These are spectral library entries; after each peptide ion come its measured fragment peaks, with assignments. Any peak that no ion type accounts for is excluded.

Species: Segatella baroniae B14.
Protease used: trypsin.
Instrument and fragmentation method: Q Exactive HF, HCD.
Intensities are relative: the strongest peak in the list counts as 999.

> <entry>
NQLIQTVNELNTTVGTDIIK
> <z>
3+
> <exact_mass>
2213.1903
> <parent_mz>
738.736
peak_mz	Height	label
173.129	255	internal-TV-28
201.123	139	internal-TV
216.098	131	internal-NT
226.082	500	b2-17
228.135	91	internal-LN
242.151	126	internal-QL
243.109	999	b2
244.091	263	internal-NE
260.197	158	y2
315.168	99	internal-TVN
339.166	167	b3-17
343.160	90	internal-VNE
356.193	921	b3
359.195	97	internal-TTVG
373.280	124	y3
387.189	111	internal-GTDI
444.210	88	internal-TVNE
469.277	288	b4
488.307	108	y4
589.354	128	y5
597.337	88	b5
646.378	943	y6
680.371	122	b6-18
698.375	148	b6
745.447	711	y7
846.496	571	y8
911.506	106	b8
947.540	473	y9
1040.539	198	b9
1043.576	259	y10-18
1044.557	328	y10-17
1061.584	781	y10
1156.654	120	y11-18
1157.644	144	y11-17
1174.657	158	y11
1303.701	88	y12
1400.723	118	y13-17
1417.741	110	y13
END
Confidence: firm, 99%